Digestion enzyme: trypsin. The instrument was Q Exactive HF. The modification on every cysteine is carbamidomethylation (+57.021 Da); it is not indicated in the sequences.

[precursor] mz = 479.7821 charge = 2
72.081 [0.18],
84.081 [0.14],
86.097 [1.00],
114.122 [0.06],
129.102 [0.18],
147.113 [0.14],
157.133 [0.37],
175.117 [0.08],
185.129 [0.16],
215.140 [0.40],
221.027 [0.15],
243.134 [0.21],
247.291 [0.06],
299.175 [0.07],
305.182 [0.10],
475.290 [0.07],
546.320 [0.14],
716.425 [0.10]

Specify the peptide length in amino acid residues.
The peptide has 10 residues.

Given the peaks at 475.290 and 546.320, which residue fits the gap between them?
Subtraction gives 71.030, which matches the residue mass of alanine (A) (71.037).

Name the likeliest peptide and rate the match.
LEGIAGLSAK (confident)

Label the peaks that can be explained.
84.081 is imm K-NH3, 86.097 is imm L/I, 129.102 is y1-H2O, 147.113 is y1, 157.133 is IA-CO internal, 185.129 is IA internal, 215.140 is a2, 243.134 is b2, 305.182 is y3, 475.290 is y5, 546.320 is y6, 716.425 is y8

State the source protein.
ATP-dependent RecD2 DNA helicase (recD2, A0A0H2ZMS3, Streptococcus pneumoniae), residues 126 to 135.

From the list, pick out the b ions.
b2.

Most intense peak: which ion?
The signal at m/z 86.097 corresponds to imm L/I, namely the immonium ion of leucine or isoleucine.